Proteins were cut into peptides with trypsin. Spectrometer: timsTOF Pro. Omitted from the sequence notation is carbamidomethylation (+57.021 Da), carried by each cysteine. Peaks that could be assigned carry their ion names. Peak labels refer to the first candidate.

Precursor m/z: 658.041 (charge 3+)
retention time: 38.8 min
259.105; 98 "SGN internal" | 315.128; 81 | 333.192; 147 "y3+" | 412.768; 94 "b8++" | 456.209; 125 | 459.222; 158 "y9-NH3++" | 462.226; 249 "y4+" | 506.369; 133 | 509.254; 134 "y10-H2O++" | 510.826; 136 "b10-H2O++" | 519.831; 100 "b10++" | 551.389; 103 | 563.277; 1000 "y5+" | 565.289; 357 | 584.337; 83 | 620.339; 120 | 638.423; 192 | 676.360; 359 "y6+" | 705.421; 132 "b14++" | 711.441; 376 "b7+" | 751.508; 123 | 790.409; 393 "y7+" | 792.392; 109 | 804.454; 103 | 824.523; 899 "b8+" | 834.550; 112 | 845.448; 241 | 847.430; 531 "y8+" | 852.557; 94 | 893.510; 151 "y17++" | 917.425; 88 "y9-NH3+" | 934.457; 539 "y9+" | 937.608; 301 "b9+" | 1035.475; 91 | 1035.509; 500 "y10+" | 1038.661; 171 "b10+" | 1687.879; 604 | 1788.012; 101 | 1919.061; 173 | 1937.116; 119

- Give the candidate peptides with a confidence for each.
  SVSLKPVLITSGNLTEASR
Est. probability: 99%

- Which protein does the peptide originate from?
  Inositol ABC transporter, periplasmic inositol-binding protein IbpA (ibpA, A0A0H3C834), residues 303 to 321.

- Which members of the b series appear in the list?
  b7, b8, b9, b10 and b14.

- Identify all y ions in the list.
  y3, y4, y5, y6, y7, y8, y9, y10 and y17.

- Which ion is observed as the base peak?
  The ion at m/z 563.277 is y5+, corresponding to the last 5 residues (TEASR), charge 1+.